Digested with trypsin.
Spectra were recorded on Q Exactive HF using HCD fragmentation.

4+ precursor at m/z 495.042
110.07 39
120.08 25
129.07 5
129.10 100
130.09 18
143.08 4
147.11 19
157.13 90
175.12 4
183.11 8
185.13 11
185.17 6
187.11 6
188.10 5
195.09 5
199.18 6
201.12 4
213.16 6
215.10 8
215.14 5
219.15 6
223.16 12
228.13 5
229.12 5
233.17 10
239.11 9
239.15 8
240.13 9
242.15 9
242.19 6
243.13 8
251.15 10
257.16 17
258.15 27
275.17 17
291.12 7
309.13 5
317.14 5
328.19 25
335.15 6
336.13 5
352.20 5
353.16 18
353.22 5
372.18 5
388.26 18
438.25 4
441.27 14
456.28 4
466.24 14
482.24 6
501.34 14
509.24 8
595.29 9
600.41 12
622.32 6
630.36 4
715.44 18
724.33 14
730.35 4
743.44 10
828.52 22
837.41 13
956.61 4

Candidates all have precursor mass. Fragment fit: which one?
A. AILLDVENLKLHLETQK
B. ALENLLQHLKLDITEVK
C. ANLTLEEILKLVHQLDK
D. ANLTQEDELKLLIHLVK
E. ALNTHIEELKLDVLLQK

ALNTHIEELKLDVLLQK, candidate E. How many b and y ions does each candidate match? 3 for A, 2 for B, 1 for C, 1 for D and 9 for E.

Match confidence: 99%
What each peak is:
129.10: y1-H2O+
157.13: a2+
110.07: H immonium
258.15: y2-NH3+
328.19: internal LDV
828.52: y7+
147.11: y1+
715.44: y6+
130.09: y1-NH3+
388.26: y3+
353.16: internal NTH
257.16: y2-H2O+
275.17: y2+
441.27: internal LDVL
466.24: internal LNTH
501.34: y4+
600.41: y5+
185.13: b2+
509.24: internal HIEE
335.15: internal NTH-H2O
372.18: internal IEE
352.20: internal THI
956.61: y8+
456.28: internal KLDV